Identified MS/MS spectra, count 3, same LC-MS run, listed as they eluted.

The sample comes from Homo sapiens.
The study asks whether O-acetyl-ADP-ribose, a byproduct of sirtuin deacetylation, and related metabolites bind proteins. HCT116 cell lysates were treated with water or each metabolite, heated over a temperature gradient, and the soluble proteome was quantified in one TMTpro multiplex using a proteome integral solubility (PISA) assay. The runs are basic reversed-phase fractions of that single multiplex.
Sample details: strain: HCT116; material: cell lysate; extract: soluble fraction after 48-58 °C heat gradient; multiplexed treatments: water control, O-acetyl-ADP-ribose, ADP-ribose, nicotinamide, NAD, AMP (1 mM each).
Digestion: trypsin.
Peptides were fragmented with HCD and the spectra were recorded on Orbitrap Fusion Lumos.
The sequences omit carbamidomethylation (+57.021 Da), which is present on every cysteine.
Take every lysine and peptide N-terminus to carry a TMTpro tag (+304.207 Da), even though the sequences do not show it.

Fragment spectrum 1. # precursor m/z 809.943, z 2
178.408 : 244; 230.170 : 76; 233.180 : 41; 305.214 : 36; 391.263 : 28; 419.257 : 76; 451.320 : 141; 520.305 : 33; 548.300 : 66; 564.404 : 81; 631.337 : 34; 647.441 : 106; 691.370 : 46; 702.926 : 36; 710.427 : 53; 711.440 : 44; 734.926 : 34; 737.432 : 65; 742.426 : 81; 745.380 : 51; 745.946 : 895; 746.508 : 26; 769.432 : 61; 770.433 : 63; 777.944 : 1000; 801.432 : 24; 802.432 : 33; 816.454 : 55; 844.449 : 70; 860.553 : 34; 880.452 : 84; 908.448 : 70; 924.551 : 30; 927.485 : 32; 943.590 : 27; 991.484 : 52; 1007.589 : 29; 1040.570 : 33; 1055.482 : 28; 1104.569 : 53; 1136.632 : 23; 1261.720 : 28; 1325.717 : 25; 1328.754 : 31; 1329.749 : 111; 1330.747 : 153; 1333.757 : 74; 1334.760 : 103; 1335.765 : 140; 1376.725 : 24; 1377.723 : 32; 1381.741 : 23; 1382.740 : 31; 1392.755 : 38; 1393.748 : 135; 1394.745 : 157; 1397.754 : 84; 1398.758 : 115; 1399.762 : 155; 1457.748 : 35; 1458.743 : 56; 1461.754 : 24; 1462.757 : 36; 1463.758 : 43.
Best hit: NEM(ox)NVM(ox)LK (90%)
Fragment annotation: 777.944 is prec-64^2+; 451.320 is y1; 647.441 is y3-64; 880.452 is a5; 564.404 is y2; 419.257 is b1; 844.449 is b5-64; 908.448 is b5; 548.300 is b2; 1104.569 is b7-64; 991.484 is b6-64; 745.380 is b4-64; 711.440 is y3; 305.214 is tag ion; 860.553 is y5-64; 631.337 is b3-64; 520.305 is a2; 924.551 is y5; 1007.589 is y6-64; 1055.482 is b6; 391.263 is a1; 746.508 is y4-64; 801.432 is prec-17^2+; 1136.632 is y7-64

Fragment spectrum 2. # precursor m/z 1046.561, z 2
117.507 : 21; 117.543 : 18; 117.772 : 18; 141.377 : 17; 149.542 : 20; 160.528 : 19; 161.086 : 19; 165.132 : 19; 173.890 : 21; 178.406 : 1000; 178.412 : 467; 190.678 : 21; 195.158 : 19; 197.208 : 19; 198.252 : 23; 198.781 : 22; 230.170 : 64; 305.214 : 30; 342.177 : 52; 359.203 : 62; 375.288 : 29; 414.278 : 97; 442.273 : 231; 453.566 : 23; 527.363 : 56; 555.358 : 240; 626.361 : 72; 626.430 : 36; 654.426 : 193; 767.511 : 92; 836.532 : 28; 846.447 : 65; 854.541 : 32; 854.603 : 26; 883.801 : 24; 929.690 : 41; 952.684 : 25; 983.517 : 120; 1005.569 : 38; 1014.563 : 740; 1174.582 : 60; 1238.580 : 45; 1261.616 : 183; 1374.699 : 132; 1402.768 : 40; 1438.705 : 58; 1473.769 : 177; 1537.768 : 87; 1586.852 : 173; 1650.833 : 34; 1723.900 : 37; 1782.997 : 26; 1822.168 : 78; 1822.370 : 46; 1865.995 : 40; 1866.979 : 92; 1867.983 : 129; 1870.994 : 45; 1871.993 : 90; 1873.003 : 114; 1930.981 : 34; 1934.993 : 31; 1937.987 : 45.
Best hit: HIVLSGGSTM(ox)YPGLPSR (90%)
Fragment annotation: 1014.563 is prec-64^2+; 555.358 is b2; 442.273 is b1; 654.426 is b3; 1261.616 is y13-64; 1473.769 is y15-64; 1586.852 is y16-64; 1374.699 is y14-64; 414.278 is a1; 767.511 is b4; 1537.768 is y15; 626.361 is y6; 359.203 is y3; 1174.582 is y12-64; 1438.705 is y14; 527.363 is a2; 342.177 is y3-17; 1238.580 is y12; 1402.768 is b11-64; 626.430 is a3; 854.541 is b5; 305.214 is tag ion; 836.532 is b5-18

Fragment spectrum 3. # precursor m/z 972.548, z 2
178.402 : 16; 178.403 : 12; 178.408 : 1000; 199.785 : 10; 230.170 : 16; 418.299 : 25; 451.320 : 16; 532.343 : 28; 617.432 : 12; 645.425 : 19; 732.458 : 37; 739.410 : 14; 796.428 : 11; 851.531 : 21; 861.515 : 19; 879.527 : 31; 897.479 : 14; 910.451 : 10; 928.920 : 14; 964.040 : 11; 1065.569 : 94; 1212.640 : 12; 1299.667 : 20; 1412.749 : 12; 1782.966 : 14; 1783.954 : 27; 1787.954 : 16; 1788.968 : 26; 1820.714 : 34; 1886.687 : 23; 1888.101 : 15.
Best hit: LNISFPATGCQK (99%)
Fragment annotation: 1065.569 is y7; 732.458 is b4; 879.527 is b5; 532.343 is b2; 418.299 is b1; 851.531 is a5; 1299.667 is y9; 645.425 is b3; 861.515 is b5-18; 451.320 is y1; 739.410 is y3; 897.479 is y5; 617.432 is a3; 1412.749 is y10; 1212.640 is y8; 796.428 is y4; 964.040 is prec-17^2+